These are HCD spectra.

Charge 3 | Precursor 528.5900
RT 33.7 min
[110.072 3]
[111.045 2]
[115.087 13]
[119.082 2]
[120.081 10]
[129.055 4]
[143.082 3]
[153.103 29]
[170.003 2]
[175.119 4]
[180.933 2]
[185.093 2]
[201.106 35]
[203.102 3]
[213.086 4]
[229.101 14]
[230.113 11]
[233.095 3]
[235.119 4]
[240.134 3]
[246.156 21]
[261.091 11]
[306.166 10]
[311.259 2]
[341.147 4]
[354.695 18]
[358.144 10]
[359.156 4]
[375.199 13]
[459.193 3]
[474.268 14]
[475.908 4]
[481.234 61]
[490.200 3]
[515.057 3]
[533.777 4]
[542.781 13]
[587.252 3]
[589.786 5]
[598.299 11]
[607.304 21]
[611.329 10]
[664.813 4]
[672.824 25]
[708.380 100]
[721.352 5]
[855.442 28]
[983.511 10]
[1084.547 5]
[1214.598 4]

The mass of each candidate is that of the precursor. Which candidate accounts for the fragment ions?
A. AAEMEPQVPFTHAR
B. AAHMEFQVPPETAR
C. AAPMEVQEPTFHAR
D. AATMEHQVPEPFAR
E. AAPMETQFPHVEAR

Final answer: E, AAPMETQFPHVEAR.

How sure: very likely
Interpreted peaks: Imm-H (110.072), a2 (115.087), Imm-F (120.081), b2 (143.082), y1 (175.119), internal PM-CO (201.106), internal PM (229.101), internal TQ (230.113), internal ME-CO (233.095), internal PH (235.119), b3 (240.134), y2 (246.156), internal ME (261.091), y5²⁺ (306.166), internal ETQ-H2O (341.147), y6²⁺ (354.695), internal PME (358.144), internal ETQ (359.156), y3 (375.199), internal PMET (459.193), y4 (474.268), y12³⁺ (481.234), internal METQ (490.200), y9-H2O²⁺ (533.777), y9²⁺ (542.781), internal PMETQ (587.252), y10-H2O²⁺ (598.299), y10²⁺ (607.304), y5 (611.329), y11²⁺ (672.824), y6 (708.380), y12²⁺ (721.352), y7 (855.442), y8 (983.511), y9 (1084.547)